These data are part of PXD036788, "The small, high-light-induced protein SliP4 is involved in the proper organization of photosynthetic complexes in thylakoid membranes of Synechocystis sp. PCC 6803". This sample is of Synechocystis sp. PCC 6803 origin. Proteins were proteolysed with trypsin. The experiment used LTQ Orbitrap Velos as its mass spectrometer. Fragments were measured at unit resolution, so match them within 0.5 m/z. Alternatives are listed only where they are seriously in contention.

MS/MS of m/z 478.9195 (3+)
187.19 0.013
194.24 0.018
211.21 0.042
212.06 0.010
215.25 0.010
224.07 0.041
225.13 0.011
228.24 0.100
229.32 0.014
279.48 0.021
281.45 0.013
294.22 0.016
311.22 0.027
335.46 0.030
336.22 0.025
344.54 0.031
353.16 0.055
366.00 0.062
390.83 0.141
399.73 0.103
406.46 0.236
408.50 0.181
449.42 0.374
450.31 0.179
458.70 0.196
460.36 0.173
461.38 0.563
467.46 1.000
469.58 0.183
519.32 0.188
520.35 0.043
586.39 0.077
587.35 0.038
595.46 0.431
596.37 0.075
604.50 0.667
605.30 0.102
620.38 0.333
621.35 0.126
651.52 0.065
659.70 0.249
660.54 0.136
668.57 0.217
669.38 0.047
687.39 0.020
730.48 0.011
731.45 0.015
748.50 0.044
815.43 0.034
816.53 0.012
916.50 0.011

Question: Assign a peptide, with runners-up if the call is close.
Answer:
1) VQKDDTQTISTAK (almost certain)

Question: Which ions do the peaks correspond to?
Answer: 211.21 = b2-17; 228.24 = b2; 335.46 = b6-18^2; 344.54 = b6^2; 406.46 = y4; 408.50 = b7^2; 458.70 = b8^2; 519.32 = y5; 520.35 = y5 iso1; 586.39 = b5; 587.35 = b5 iso1; 595.46 = y11-18^2; 604.50 = y11^2; 620.38 = y6; 621.35 = y6 iso1; 659.70 = y12-18^2; 668.57 = y12^2; 687.39 = b6; 748.50 = y7; 815.43 = b7; 816.53 = b7 iso1; 916.50 = b8

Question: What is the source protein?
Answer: UPF0182 protein sll1060 (sll1060, P72637), residues 525 to 537.